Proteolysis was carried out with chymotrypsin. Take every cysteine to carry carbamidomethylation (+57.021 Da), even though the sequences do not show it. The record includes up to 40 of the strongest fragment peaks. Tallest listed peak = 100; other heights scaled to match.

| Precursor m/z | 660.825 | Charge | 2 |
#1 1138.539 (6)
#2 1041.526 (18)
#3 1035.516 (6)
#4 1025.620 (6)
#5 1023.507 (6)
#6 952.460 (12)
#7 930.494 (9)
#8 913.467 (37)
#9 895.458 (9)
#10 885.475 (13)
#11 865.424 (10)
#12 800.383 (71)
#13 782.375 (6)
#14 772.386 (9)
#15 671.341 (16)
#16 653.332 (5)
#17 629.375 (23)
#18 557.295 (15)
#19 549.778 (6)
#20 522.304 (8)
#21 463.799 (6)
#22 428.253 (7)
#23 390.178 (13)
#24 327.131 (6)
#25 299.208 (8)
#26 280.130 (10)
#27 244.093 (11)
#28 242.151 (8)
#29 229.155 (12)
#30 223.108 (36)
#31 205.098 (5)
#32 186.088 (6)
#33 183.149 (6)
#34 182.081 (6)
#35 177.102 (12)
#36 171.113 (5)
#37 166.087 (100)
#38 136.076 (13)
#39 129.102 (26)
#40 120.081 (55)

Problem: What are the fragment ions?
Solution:
- 166.087: y1+
- 800.383: b7+
- 120.081: imm. F
- 913.467: b8+
- 223.108: y2+
- 1041.526: b9+
- 671.341: b6+
- 557.295: b5+
- 885.475: a8+
- 390.178: y4-H2O+
- 244.093: internal-EN
- 280.130: y3+
- 895.458: b8-H2O+
- 772.386: a7+
- 299.208: b3+
- 242.151: internal-LQ
- 428.253: b4+
- 186.088: internal-QG
- 1023.507: b9-H2O+
- 549.778: b10++
- 782.375: b7-H2O+
- 1138.539: b11-NH3+
- 653.332: b6-H2O+
- 171.113: internal-GI
- 205.098: y2-H2O+

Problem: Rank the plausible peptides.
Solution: KGIEENELQGGF
Reliability: 0.99

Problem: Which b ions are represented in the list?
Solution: b3, b4, b5, b6, b7, b8, b9 and b10.

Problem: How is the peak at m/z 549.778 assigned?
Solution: The annotation at m/z 549.778 is b10++, which stands for the first 10 residues (KGIEENELQG), charge 2+.

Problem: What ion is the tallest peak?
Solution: m/z 166.087 is due to y1+, that is, the last residue (F), charge 1+.